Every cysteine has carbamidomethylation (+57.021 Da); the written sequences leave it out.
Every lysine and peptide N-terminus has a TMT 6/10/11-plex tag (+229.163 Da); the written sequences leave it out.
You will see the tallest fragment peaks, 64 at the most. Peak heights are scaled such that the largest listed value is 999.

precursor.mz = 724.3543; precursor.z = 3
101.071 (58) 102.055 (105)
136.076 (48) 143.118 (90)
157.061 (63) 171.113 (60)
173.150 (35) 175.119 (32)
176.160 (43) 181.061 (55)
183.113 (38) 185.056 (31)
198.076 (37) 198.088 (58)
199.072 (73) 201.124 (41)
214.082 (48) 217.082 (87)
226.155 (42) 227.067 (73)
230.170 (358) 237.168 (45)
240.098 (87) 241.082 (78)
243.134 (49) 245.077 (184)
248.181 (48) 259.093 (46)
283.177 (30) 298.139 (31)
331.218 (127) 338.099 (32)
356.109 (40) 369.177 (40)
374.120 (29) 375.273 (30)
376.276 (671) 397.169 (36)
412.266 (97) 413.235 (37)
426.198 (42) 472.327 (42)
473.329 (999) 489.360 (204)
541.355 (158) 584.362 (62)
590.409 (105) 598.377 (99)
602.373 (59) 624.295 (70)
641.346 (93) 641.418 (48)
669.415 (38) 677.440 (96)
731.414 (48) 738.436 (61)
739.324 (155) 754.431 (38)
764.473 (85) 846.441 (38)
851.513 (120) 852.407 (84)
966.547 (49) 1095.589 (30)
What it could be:
  S[Phospho]NIDISSGLEDEEPK | 99%
Modified residues: phosphorylation on S1
Monoisotopic mass: 2170.0448 Da
Precursor error: -1.7 ppm
Cleavages seen: 9 of 14
Assigned peaks:
* 473.329 = y2
* 376.276 = y1
* 230.170 = tag ion
* 245.077 = int ED
* 739.324 = b4
* 102.055 = E immonium
* 641.346 = b4-H3PO4
* 143.118 = int GL-CO
* 217.082 = int ED-CO
* 852.407 = b5
* 241.082 = int EE-H2O
* 227.067 = int ED-H2O
* 624.295 = b3
* 584.362 = y3-H2O
* 171.113 = int GL
* 602.373 = y3
* 243.134 = int LE
* 731.414 = y4
* 259.093 = int EE
* 237.168 = y2++
* 201.124 = int IS
* 356.109 = int EDE-H2O
* 369.177 = a1
* 754.431 = b5-H3PO4
* 183.113 = int IS-H2O
* 846.441 = y5
* 413.235 = b2-H3PO4
* 397.169 = b1
* 374.120 = int EDE

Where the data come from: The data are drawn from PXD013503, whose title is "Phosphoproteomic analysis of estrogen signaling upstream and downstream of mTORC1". The sample analysed here came from Homo sapiens. Sample conditions: strain: MCF-7; material: cells; mixed conditions: estrogen; estrogen plus rapamycin. Note that the instrument was Q Exactive.